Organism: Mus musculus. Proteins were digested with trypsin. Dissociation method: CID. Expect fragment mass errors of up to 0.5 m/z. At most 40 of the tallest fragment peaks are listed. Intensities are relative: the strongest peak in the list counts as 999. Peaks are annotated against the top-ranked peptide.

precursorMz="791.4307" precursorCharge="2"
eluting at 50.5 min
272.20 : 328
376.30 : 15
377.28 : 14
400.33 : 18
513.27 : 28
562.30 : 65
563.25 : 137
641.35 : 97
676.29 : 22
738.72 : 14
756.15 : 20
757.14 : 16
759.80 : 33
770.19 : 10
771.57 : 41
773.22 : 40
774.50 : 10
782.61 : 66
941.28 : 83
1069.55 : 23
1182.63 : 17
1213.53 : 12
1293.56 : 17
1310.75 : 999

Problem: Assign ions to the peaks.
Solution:
272.20	y2
400.33	b2
513.27	b3
641.35	b4
782.61	precursor-H2O(2+)
941.28	y8
1069.55	y9
1310.75	b10

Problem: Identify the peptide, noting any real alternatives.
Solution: [TMT6plex]-GLLQPSNQQDPR
Reliability: very high, 99%
Also possible: -

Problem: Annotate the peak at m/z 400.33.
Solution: The ion observed at m/z 400.33 is b2. It represents the first 2 residues (GL), charge 1+.